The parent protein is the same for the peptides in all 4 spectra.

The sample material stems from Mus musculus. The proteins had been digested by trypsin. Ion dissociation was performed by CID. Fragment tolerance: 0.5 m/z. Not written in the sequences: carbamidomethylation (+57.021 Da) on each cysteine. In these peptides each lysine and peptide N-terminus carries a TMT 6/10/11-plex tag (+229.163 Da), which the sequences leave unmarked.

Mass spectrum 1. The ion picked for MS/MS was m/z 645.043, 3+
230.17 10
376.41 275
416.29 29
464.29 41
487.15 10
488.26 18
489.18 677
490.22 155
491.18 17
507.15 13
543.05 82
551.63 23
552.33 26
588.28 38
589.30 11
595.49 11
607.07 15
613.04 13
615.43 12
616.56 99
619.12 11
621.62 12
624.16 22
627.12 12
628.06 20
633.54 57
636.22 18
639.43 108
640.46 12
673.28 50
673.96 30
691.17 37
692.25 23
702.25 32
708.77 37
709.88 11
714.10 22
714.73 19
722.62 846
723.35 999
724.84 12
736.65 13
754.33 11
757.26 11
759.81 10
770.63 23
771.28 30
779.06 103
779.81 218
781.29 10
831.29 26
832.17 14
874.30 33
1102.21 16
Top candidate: LNSFPNSIENVLK, probability 0.99
Fragment annotation:
230.17 10 ?
376.41 275 y1
416.29 29 y5^2
464.29 41 ?
487.15 10 ?
488.26 18 ?
489.18 677 y2
490.22 155 y2 iso1
491.18 17 ?
507.15 13 ?
543.05 82 b8-H2O^2 or b8-NH3^2
551.63 23 b8^2
552.33 26 ?
588.28 38 y3
589.30 11 y3 iso1
595.49 11 ?
607.07 15 ?
613.04 13 ?
615.43 12 ?
616.56 99 b9^2
619.12 11 ?
621.62 12 ?
624.16 22 ?
627.12 12 ?
628.06 20 ?
633.54 57 ?
636.22 18 ?
639.43 108 ?
640.46 12 ?
673.28 50 ?
673.96 30 ?
691.17 37 b4
692.25 23 ?
702.25 32 y4
708.77 37 ?
709.88 11 ?
714.10 22 ?
714.73 19 ?
722.62 846 ?
723.35 999 b11^2
724.84 12 ?
736.65 13 ?
754.33 11 ?
757.26 11 ?
759.81 10 ?
770.63 23 ?
771.28 30 b5-NH3
779.06 103 ?
779.81 218 b12^2
781.29 10 ?
831.29 26 y5
832.17 14 y5 iso1
874.30 33 ?
1102.21 16 ?

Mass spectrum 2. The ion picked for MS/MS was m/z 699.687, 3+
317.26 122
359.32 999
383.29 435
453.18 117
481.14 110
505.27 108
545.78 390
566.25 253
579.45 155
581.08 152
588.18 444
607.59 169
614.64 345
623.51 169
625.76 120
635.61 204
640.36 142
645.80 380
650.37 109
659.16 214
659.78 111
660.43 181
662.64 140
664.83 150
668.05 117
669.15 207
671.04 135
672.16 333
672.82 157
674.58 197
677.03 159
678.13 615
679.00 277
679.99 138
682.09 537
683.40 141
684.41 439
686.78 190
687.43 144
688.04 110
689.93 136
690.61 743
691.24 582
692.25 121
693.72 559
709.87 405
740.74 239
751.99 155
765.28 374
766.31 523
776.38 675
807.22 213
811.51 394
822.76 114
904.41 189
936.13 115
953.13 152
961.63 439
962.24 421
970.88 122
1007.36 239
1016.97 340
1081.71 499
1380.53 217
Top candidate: SREDMIEAEQIIYDR, probability 0.99
Fragment annotation:
317.26 122 b1
359.32 999 b4^2
383.29 435 ?
453.18 117 y3
481.14 110 b6^2
505.27 108 ?
545.78 390 b7^2
566.25 253 y4
579.45 155 ?
581.08 152 ?
588.18 444 ?
607.59 169 ?
614.64 345 ?
623.51 169 ?
625.76 120 y10^2
635.61 204 ?
640.36 142 ?
645.80 380 b9^2
650.37 109 ?
659.16 214 ?
659.78 111 ?
660.43 181 ?
662.64 140 ?
664.83 150 ?
668.05 117 ?
669.15 207 ?
671.04 135 ?
672.16 333 ?
672.82 157 ?
674.58 197 ?
677.03 159 ?
678.13 615 ?
679.00 277 ?
679.99 138 ?
682.09 537 ?
683.40 141 ?
684.41 439 ?
686.78 190 ?
687.43 144 ?
688.04 110 ?
689.93 136 ?
690.61 743 y11^2
691.24 582 ?
692.25 121 ?
693.72 559 p-H2O^3
709.87 405 b10^2
740.74 239 ?
751.99 155 ?
765.28 374 ?
766.31 523 b11^2
776.38 675 ?
807.22 213 y6
811.51 394 ?
822.76 114 b12^2
904.41 189 b13^2
936.13 115 ?
953.13 152 b14-H2O^2
961.63 439 ?
962.24 421 b14^2
970.88 122 ?
1007.36 239 y8
1016.97 340 ?
1081.71 499 ?
1380.53 217 y11

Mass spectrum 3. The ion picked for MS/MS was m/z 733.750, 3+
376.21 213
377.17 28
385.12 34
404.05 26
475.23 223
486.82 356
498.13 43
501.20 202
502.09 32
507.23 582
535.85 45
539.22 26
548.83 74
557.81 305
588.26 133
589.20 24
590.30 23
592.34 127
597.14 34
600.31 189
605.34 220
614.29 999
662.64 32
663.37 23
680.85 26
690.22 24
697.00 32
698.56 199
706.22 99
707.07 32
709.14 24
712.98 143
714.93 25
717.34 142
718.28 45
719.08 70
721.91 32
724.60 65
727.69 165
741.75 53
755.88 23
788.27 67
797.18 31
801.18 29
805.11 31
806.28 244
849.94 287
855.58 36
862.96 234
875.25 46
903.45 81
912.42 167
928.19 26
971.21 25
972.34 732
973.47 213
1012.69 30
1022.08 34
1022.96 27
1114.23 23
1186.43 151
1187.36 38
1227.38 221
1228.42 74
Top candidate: RDPGSVGDTIPSAELVK, probability 0.99
Fragment annotation:
376.21 213 y1
377.17 28 y1 iso1
385.12 34 ?
404.05 26 ?
475.23 223 y2
486.82 356 y7^2
498.13 43 ?
501.20 202 b2
502.09 32 b2 iso1
507.23 582 b8^2
535.85 45 ?
539.22 26 ?
548.83 74 ?
557.81 305 b9^2
588.26 133 y3
589.20 24 y3 iso1
590.30 23 ?
592.34 127 ?
597.14 34 ?
600.31 189 ?
605.34 220 b10-H2O^2
614.29 999 b10^2
662.64 32 ?
663.37 23 ?
680.85 26 ?
690.22 24 ?
697.00 32 ?
698.56 199 ?
706.22 99 b12^2
707.07 32 ?
709.14 24 ?
712.98 143 ?
714.93 25 ?
717.34 142 y4
718.28 45 y4 iso1
719.08 70 ?
721.91 32 ?
724.60 65 ?
727.69 165 p-H2O^3
741.75 53 b13^2
755.88 23 ?
788.27 67 y5
797.18 31 ?
801.18 29 ?
805.11 31 ?
806.28 244 b14^2
849.94 287 y15^2
855.58 36 ?
862.96 234 b15^2
875.25 46 ?
903.45 81 b16-H2O^2
912.42 167 b16^2
928.19 26 ?
971.21 25 ?
972.34 732 y7
973.47 213 y7 iso1
1012.69 30 ?
1022.08 34 ?
1022.96 27 ?
1114.23 23 ?
1186.43 151 y9
1187.36 38 y9 iso1
1227.38 221 b10
1228.42 74 b10 iso1

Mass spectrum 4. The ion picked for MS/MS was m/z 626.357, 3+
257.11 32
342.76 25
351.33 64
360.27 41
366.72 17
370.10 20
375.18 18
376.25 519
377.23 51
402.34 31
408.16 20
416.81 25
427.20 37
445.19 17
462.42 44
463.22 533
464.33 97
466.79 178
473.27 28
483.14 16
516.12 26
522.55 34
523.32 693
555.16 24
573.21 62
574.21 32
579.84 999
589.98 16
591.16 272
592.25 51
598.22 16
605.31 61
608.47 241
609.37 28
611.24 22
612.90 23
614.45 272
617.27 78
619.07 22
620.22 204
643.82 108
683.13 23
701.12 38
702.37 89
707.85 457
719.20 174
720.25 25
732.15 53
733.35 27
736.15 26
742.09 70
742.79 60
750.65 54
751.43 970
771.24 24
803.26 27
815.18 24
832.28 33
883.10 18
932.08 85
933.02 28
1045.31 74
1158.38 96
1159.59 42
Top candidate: SCAAIAELLQQSK, probability 0.99
Fragment annotation:
257.11 32 ?
342.76 25 ?
351.33 64 ?
360.27 41 ?
366.72 17 ?
370.10 20 ?
375.18 18 ?
376.25 519 y1
377.23 51 y1 iso1
402.34 31 ?
408.16 20 ?
416.81 25 ?
427.20 37 ?
445.19 17 ?
462.42 44 ?
463.22 533 y2
464.33 97 y2 iso1
466.79 178 b7^2
473.27 28 y6^2
483.14 16 ?
516.12 26 ?
522.55 34 ?
523.32 693 b8^2
555.16 24 ?
573.21 62 ?
574.21 32 ?
579.84 999 b9^2
589.98 16 ?
591.16 272 y3
592.25 51 y3 iso1
598.22 16 ?
605.31 61 ?
608.47 241 ?
609.37 28 ?
611.24 22 ?
612.90 23 ?
614.45 272 ?
617.27 78 ?
619.07 22 b4
620.22 204 p-H2O^3
643.82 108 b10^2
683.13 23 ?
701.12 38 ?
702.37 89 y4-NH3
707.85 457 b11^2
719.20 174 y4
720.25 25 y4 iso1
732.15 53 b5
733.35 27 b5 iso1
736.15 26 ?
742.09 70 ?
742.79 60 ?
750.65 54 ?
751.43 970 b12^2
771.24 24 ?
803.26 27 b6
815.18 24 ?
832.28 33 y5
883.10 18 ?
932.08 85 b7
933.02 28 b7 iso1
1045.31 74 b8
1158.38 96 b9
1159.59 42 ?

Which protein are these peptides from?
Proteasome activator complex subunit 4 (Psme4, Q5SSW2).